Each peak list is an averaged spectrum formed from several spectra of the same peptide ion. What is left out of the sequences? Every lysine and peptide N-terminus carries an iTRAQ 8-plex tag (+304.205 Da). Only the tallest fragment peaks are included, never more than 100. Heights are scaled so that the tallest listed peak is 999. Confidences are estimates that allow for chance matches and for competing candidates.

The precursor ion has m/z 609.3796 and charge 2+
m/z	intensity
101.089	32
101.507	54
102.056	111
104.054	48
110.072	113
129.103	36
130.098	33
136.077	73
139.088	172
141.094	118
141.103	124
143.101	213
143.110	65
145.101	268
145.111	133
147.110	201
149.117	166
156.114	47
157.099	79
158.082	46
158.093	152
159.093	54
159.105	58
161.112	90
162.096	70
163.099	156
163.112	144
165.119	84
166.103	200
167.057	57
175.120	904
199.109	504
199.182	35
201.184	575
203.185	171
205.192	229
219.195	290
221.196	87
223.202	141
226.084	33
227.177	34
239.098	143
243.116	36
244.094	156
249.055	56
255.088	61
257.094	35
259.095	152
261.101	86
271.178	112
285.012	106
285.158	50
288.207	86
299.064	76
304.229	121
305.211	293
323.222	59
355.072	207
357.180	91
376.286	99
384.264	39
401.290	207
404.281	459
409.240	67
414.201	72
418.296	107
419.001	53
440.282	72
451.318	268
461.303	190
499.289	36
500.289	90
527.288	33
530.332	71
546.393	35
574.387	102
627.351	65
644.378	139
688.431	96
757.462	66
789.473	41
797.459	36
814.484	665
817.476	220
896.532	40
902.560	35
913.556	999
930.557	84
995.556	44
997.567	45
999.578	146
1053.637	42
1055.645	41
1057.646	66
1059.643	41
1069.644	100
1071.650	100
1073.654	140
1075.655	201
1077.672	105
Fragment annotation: Imm-E 102.056, y1-NH3 158.093, y1 175.120, y2-NH3 271.178, int GIN 285.158, y2 288.207, whole tag 305.211, int INE 357.180, a1 376.286, y3-NH3 384.264, y3 401.290, b1 404.281, int GINE 414.201, b2 461.303, y4 530.332, a3 546.393, b3 574.387, y5-NH3 627.351, y5 644.378, b4 688.431, y6 757.462, a5 789.473, y7-NH3 797.459, y7 814.484, b5 817.476, a6 902.560, b6 930.557
Putative IDs:
1. VGINELLR (99%)
Chemical formula: C47[13C]7H96N15[15N]O15
Monoisotopic mass: 1216.7446 Da
Share of listed intensity explained: 33%
Backbone bonds with an ion: 7 of 7
From protein: 2,3,4,5-tetrahydropyridine-2,6-dicarboxylate N-succinyltransferase (dapD, P0A9D8)
Protein's organism: Escherichia coli

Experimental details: Sample origin: Escherichia coli. These are HCD spectra.